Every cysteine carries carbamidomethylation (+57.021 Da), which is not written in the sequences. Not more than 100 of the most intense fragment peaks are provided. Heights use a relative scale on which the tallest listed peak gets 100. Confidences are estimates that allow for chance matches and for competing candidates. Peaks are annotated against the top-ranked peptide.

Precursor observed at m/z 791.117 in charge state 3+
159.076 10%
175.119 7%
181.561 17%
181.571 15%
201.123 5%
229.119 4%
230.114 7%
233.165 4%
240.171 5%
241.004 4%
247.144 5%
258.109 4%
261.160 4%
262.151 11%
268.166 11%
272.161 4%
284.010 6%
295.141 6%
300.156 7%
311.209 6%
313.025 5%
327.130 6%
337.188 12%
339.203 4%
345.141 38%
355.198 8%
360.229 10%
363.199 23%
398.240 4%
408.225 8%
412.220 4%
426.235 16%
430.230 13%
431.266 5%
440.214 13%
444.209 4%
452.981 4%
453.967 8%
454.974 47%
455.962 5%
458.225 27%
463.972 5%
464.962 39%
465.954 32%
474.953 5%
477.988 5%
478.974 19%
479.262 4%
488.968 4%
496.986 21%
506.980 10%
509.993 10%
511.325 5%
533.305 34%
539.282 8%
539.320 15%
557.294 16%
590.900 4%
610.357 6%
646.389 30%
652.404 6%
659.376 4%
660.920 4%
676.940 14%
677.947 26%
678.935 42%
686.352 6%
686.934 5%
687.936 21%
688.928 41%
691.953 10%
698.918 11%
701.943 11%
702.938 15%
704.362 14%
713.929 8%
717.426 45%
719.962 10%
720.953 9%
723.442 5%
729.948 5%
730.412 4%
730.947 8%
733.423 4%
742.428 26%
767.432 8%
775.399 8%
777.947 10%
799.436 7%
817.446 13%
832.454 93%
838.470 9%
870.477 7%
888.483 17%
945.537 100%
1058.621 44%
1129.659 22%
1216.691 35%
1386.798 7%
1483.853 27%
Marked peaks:
* 175.119 = y1
* 262.151 = y2
* 363.199 = y3
* 533.305 = y4
* 646.389 = y5
* 717.426 = y6
* 832.454 = y7
* 945.537 = y8
* 1058.621 = y9
* 1129.659 = y10
* 1216.691 = y11
* 1386.798 = y13
* 1483.853 = y14
* 742.428 = y14^2+
* 777.947 = y15^2+
* 159.076 = b2
* 230.114 = b3
* 345.141 = b4
* 458.225 = b5
* 557.294 = b6
* 704.362 = b7
* 817.446 = b8
* 888.483 = b9
* 733.423 = y14-18^2+
* 327.130 = b4-18
* 440.214 = b5-18
* 539.282 = b6-18
* 686.352 = b7-18
* 799.436 = b8-18
* 870.477 = b9-18
* 430.230 = a5
* 201.123 = int(LS)
* 229.119 = int(DI)
* 233.165 = int(FL-28)
* 247.144 = int(VF)
* 258.109 = int(AAD)
* 261.160 = int(FL)
* 268.166 = int(PGL)
* 272.161 = int(K(ac)T)
* 300.156 = int(ADI)
* 339.203 = int(LAPG)
* 355.198 = int(PGLS)
* 360.229 = int(IVF)
* 426.235 = int(PGLSA)
* 431.266 = int(VFLA)
* 539.320 = int(PGLSAI)
Interpretation: SAADIVFLAPGLSAIIDALK(ac)TSR - high, 99%
Calculated monoisotopic mass: 2370.3159 Da | Intensity explained: 57% | Backbone bonds with an ion: 20 of 22 | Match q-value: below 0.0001 | Neutral mass: 2370.329 Da | Residues the ladder does not order: S1-A2, G11-L12

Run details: The biological material was derived from Saccharomyces cerevisiae. Recorded for this sample: material: cells; medium: medium lacking leucine and uracil. Proteins were digested with trypsin. Which instrument and fragmentation? Orbitrap Eclipse and HCD.